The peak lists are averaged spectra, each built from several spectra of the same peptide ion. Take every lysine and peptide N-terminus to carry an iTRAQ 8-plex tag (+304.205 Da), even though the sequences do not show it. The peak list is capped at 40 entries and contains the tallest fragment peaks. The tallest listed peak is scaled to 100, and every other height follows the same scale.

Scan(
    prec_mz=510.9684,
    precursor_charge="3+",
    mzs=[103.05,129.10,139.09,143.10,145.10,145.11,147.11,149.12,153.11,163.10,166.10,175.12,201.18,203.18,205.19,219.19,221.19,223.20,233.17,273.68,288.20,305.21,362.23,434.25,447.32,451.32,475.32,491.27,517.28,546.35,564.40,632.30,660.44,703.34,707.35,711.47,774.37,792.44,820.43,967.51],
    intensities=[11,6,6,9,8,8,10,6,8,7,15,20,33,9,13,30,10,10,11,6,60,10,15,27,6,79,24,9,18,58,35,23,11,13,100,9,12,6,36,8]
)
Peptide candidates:
#1 GIALVAANGGDIR (95%)
Mods: only the fixed ones | Monoisotopic mass: 1529.8832 Da | Backbone bonds with an ion: 6 of 12 | From protein: Probable alcohol dehydrogenase (yiaY, P37686)
Annotation: 175.12 y1, 288.20 y2, 305.21 intact tag, 362.23 b1, 447.32 a2, 475.32 b2, 517.28 y5, 546.35 b3
Likely co-fragmented peptide: EGTDLFLK/3 at m/z 510.97, with 451.32 y1, 491.27 b2, 564.40 y2, 707.35 b4, 711.47 y3, 820.43 b5, 967.51 b6

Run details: The sample originates from Escherichia coli. Spectra were acquired by HCD fragmentation.